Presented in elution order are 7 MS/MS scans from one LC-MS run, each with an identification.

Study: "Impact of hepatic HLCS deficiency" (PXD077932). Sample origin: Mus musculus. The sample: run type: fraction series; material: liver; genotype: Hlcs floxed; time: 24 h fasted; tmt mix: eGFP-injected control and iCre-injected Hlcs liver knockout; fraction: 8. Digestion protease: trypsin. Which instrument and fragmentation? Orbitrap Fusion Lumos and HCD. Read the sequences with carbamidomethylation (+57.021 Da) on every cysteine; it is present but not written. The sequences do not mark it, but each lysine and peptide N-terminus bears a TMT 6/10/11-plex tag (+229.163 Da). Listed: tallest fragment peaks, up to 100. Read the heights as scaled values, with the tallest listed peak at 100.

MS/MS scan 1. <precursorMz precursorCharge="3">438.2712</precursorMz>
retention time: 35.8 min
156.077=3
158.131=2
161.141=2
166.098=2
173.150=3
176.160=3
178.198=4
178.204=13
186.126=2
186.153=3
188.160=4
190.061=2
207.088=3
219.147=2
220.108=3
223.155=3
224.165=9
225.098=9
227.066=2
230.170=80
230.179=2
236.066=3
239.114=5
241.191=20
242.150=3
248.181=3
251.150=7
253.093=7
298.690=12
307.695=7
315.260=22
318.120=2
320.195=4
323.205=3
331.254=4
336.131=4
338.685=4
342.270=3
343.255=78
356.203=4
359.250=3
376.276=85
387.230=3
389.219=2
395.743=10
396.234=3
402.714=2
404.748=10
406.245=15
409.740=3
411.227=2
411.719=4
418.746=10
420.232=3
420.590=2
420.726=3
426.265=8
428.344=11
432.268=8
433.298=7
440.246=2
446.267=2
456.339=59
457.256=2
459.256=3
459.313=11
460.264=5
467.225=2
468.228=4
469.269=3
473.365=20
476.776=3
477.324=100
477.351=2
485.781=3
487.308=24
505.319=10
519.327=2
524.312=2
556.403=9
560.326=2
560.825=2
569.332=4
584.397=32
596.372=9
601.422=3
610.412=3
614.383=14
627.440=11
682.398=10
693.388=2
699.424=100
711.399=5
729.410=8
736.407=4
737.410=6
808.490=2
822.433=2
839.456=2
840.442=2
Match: LLQDHTK - 0.99
Calculated mass: 1311.7916 Da
Share of listed intensity explained: 70%
Protein: von Willebrand factor A domain-containing protein 8 (Vwa8, Q8CC88)
Position in protein: 214-220
Residues the ladder does not order: none
Annotated peaks: y1 (376.276) | y2 (477.324) | y3 (614.383) | y3^2 (307.695) | y4 (729.410) | y6^2 (485.781) | b1 (343.255) | b2 (456.339) | b3 (584.397) | b4 (699.424) | b5^2 (418.746) | b6^2 (469.269) | y1-NH3 (359.250) | y2-H2O (459.313) | y3-H2O (596.372) | y3-H2O^2 (298.690) | y4-H2O (711.399) | y4-H2O^2 (356.203) | y5-H2O (839.456) | y5-NH3 (840.442) | y5-H2O^2 (420.232) | y5-NH3^2 (420.726) | y6-H2O^2 (476.776) | b4-NH3 (682.398) | b5-H2O^2 (409.740) | b6-H2O^2 (460.264) | a1 (315.260) | a2 (428.344) | a3 (556.403) | prec-H2O^3 (432.268) | internal DH-CO (225.098) | internal HT (239.114) | internal LQ (242.150) | internal DH (253.093) | cleaved tag (230.170)

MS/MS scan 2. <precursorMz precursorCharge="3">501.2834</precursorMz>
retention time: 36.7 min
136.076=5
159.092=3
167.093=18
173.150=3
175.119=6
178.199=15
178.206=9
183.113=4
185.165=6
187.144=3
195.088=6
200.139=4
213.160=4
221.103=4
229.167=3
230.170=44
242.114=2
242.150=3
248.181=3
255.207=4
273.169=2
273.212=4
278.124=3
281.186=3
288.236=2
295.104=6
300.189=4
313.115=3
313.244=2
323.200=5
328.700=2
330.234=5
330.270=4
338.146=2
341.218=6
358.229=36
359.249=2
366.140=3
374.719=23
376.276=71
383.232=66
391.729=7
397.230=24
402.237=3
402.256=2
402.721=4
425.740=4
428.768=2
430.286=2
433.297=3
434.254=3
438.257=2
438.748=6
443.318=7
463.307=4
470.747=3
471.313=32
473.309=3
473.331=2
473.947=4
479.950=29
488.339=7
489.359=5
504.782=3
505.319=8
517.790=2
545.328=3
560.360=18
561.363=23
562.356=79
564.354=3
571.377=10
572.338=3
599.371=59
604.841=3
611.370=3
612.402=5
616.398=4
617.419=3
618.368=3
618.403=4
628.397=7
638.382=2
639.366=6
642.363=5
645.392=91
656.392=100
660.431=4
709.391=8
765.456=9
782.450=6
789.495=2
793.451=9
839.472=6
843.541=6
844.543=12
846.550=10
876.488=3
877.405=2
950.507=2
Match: QLQGHM(ox)WK - 0.99
Calculated mass: 1500.8277 Da
Share of listed intensity explained: 63%
Protein: Enolase-phosphatase E1 (Enoph1, Q8BGB7)
Position in protein: 109-116
Residues the ladder does not order: none
Annotated peaks: y1 (376.276) | y2 (562.356) | y3 (709.391) | b1 (358.229) | b2 (471.313) | b3 (599.371) | b4 (656.392) | b5 (793.451) | b5^2 (397.230) | b6^2 (470.747) | y1-NH3 (359.249) | y2-NH3 (545.328) | y2-NH3^2 (273.169) | y3-CH4SO (645.392) | y4-CH4SO (782.450) | y5-CH4SO (839.472) | b4-H2O (638.382) | b4-NH3 (639.366) | b6-CH4SO (876.488) | a1 (330.234) | a2 (443.318) | a3 (571.377) | a4 (628.397) | a5 (765.456) | prec-CH4SO^3 (479.950) | internal GH-CO (167.093) | internal GH (195.088) | internal LQ (242.150) | imm W (159.092) | cleaved tag (230.170)

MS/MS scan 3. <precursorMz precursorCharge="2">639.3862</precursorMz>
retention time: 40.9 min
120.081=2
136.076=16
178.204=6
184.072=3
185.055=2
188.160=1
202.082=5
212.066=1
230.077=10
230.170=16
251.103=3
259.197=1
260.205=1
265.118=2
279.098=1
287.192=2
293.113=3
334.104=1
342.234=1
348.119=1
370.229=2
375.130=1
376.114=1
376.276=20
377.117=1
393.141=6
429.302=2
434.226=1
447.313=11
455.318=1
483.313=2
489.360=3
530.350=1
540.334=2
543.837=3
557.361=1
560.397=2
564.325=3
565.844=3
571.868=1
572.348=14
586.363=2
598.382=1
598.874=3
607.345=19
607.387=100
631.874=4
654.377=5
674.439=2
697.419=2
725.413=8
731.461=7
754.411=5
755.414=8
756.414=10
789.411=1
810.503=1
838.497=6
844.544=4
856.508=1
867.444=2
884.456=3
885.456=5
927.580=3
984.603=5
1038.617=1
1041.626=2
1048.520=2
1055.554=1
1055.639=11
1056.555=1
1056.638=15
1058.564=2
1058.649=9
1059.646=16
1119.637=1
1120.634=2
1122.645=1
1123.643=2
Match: GM(ox)LGNAIK - 0.90
Calculated mass: 1276.7579 Da
Share of listed intensity explained: 43%
Residues the ladder does not order: none
Annotated peaks: y1 (376.276) | y2 (489.360) | y3 (560.397) | y4 (674.439) | y5 (731.461) | y6 (844.544) | b1 (287.192) | b2 (434.226) | b6 (789.411) | y7-CH4SO (927.580) | b2-CH4SO (370.229) | b3-CH4SO (483.313) | b4-CH4SO (540.334) | b5-CH4SO (654.377) | b6-CH4SO (725.413) | b7-CH4SO (838.497) | a1 (259.197) | prec-CH4SO^2 (607.387) | cleaved tag (230.170)

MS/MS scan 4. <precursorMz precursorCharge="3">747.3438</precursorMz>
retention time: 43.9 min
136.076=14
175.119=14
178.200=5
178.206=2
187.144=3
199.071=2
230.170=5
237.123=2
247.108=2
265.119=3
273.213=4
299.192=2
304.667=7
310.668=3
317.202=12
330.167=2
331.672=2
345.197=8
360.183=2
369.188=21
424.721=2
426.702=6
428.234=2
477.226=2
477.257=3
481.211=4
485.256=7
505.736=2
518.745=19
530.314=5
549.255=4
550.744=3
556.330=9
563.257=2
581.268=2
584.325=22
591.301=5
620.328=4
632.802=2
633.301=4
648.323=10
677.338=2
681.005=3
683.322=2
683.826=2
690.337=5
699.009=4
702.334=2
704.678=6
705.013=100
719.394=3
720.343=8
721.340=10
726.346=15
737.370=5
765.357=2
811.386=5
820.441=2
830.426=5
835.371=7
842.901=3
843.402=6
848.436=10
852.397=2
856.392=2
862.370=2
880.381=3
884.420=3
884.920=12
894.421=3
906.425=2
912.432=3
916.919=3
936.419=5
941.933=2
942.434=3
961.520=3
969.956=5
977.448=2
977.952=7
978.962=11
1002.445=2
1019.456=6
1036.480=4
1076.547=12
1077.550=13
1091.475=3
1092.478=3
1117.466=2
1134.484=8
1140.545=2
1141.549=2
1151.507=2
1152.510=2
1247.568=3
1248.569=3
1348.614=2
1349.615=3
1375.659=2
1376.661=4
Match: DM(ox)GVYTLDM(ox)TDENYRR - 0.99
Calculated mass: 2239.0088 Da
Share of listed intensity explained: 45%
Protein: Cell adhesion molecule CEACAM1 (Ceacam1, P31809)
Position in protein: 116-131
Residues the ladder does not order: M2-G3, L7-D8, N13-R15
Annotated peaks: y1 (175.119) | y4^2 (304.667) | y5 (737.370) | y5^2 (369.188) | y6 (852.397) | y6^2 (426.702) | y7^2 (477.226) | y8^2 (550.744) | b1 (345.197) | b3 (549.255) | b4 (648.323) | b5 (811.386) | b6 (912.432) | b8 (1140.545) | y3-NH3 (477.257) | y4-NH3 (591.301) | y5-NH3 (720.343) | y5-H2O^2 (360.183) | y6-NH3 (835.371) | y7-NH3 (936.419) | y8-CH4SO (1036.480) | y8-CH4SO^2 (518.745) | y9-CH4SO (1151.507) | b2-CH4SO (428.234) | b3-CH4SO (485.256) | b4-CH4SO (584.325) | b6-CH4SO (848.436) | b6-H2O (894.421) | b7-CH4SO (961.520) | b8-CH4SO (1076.547) | a1 (317.202) | a4 (620.328) | internal TLD (330.167) | internal ENYR (563.257) | imm Y (136.076) | cleaved tag (230.170) | b8-CH4SO iso1 (1077.550) | b8 iso1 (1141.549) | y9-CH4SO iso1 (1152.510)

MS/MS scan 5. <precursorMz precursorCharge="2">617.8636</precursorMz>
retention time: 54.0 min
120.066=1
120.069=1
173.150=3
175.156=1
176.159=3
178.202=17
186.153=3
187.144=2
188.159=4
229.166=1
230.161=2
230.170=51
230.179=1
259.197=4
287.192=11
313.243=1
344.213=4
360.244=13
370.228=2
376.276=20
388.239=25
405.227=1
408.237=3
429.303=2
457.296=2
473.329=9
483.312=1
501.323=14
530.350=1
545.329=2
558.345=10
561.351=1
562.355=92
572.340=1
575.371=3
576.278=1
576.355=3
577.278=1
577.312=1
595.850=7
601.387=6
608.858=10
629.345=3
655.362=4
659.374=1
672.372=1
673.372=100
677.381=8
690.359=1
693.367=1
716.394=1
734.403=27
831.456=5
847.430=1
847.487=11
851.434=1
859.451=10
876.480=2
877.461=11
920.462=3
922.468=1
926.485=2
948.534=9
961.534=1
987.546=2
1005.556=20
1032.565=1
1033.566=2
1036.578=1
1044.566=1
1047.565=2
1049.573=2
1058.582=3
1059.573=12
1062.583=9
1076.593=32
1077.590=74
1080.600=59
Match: GTIGDWK - 0.99
Calculated mass: 1233.7123 Da
Share of listed intensity explained: 58%
Residues the ladder does not order: none
Annotated peaks: y1 (376.276) | y2 (562.355) | y3 (677.381) | y4 (734.403) | y5 (847.487) | y6 (948.534) | b1 (287.192) | b2 (388.239) | b3 (501.323) | b4 (558.345) | b5 (673.372) | b6 (859.451) | y2-NH3 (545.329) | y3-H2O (659.374) | y4-H2O (716.394) | b2-H2O (370.228) | b3-H2O (483.312) | b5-H2O (655.362) | a1 (259.197) | a2 (360.244) | a3 (473.329) | a4 (530.350) | a6 (831.456) | prec-H2O^2 (608.858) | cleaved tag (230.170)

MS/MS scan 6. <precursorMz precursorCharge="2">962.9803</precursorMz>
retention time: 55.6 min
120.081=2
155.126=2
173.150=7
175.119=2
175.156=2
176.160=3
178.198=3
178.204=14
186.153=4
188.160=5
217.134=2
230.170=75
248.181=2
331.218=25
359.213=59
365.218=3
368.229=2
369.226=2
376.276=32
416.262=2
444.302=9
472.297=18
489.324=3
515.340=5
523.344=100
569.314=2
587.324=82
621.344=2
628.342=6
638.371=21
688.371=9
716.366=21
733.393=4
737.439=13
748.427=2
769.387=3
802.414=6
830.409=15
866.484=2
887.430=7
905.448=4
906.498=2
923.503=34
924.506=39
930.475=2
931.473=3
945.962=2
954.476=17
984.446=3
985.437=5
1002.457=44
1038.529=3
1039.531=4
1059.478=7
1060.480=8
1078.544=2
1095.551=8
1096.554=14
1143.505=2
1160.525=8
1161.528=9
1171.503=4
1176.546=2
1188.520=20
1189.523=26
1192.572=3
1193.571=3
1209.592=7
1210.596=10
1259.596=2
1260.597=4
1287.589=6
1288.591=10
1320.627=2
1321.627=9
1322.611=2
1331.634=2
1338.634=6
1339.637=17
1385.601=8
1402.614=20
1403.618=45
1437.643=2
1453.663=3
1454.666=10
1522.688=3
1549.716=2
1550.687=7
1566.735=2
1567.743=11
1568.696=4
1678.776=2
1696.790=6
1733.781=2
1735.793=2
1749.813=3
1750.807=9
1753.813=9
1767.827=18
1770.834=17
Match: ELDENGDGEVDFK - 0.99
Calculated mass: 1923.9467 Da
Share of listed intensity explained: 70%
Protein: Protein S100-A1 (S100a1, P56565)
Position in protein: 61-73
Residues the ladder does not order: none
Annotated peaks: y1 (376.276) | y2 (523.344) | y3 (638.371) | y4 (737.439) | y5 (866.484) | y6 (923.503) | y7 (1038.529) | y8 (1095.551) | y9 (1209.592) | y10 (1338.634) | y11 (1453.663) | y12 (1566.735) | b1 (359.213) | b2 (472.297) | b3 (587.324) | b4 (716.366) | b5 (830.409) | b6 (887.430) | b7 (1002.457) | b8 (1059.478) | b9 (1188.520) | b10 (1287.589) | b11 (1402.614) | y3-NH3 (621.344) | y9-NH3 (1192.572) | y10-H2O (1320.627) | b3-H2O (569.314) | b7-H2O (984.446) | b7-NH3 (985.437) | b9-NH3 (1171.503) | b11-NH3 (1385.601) | a1 (331.218) | a2 (444.302) | a4 (688.371) | a5 (802.414) | a9 (1160.525) | a10 (1259.596) | imm F (120.081) | cleaved tag (230.170) | y6 iso1 (924.506) | y7 iso1 (1039.531) | b8 iso1 (1060.480) | a9 iso1 (1161.528) | b9 iso1 (1189.523) | y9-NH3 iso1 (1193.571)

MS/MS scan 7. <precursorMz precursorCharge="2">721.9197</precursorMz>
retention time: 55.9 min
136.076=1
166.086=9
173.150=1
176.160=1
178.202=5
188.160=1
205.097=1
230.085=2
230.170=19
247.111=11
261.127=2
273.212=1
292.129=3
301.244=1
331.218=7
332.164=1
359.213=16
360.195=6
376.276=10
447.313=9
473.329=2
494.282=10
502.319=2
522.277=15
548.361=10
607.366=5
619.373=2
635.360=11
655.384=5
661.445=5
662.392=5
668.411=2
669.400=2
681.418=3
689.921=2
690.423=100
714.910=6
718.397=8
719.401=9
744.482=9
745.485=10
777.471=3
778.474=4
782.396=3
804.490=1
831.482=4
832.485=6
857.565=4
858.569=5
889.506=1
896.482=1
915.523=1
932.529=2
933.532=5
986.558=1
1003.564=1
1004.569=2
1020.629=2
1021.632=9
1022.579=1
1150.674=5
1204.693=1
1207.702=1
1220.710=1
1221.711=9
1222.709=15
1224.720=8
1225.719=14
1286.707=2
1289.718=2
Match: EYLM(ox)ITAK - 0.99
Calculated mass: 1441.8256 Da
Share of listed intensity explained: 34%
Protein: Hydroxylysine kinase (Hykk, Q5U5V2)
Position in protein: 335-342
Residues the ladder does not order: none
Annotated peaks: y1 (376.276) | y2 (447.313) | y3 (548.361) | y4 (661.445) | b1 (359.213) | b2 (522.277) | b3 (635.360) | b4 (782.396) | y5-CH4SO (744.482) | y6-CH4SO (857.565) | y7-CH4SO (1020.629) | b4-CH4SO (718.397) | b5-CH4SO (831.482) | b6-CH4SO (932.529) | b7-CH4SO (1003.564) | a1 (331.218) | a2 (494.282) | a3 (607.366) | prec-CH4SO^2 (689.921) | imm Y (136.076) | cleaved tag (230.170)